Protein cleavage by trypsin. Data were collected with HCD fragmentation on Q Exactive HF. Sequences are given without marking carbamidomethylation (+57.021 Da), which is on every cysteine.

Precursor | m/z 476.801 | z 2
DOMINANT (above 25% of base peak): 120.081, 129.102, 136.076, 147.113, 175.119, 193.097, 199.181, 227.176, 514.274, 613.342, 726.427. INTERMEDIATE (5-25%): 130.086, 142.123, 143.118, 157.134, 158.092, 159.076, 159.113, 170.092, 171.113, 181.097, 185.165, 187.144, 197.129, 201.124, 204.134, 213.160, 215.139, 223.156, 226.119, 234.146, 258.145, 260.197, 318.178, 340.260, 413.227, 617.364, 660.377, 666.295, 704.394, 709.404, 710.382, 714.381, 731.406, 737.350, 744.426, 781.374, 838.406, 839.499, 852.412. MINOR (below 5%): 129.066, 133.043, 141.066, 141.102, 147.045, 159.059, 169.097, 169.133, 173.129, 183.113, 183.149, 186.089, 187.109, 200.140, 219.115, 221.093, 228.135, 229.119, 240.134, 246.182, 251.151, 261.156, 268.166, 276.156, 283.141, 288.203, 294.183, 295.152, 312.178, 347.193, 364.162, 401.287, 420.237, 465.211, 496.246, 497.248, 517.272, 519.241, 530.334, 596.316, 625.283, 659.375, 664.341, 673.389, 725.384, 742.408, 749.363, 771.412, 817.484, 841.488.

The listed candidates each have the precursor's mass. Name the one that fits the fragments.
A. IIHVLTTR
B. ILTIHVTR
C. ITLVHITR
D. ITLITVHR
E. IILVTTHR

Choice E, IILVTTHR. The number of matched b and y ions is 4 for A, 4 for B, 3 for C, 4 for D and 8 for E.

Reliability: 0.99
Fragment ions: {"158.092": "y1-17", "175.119": "y1", "199.181": "a2", "227.176": "b2", "295.152": "y2-17", "312.178": "y2", "340.260": "b3", "413.227": "y3", "497.248": "y4-17", "514.274": "y4", "596.316": "y5-17", "613.342": "y5", "709.404": "y6-17", "726.427": "y6"}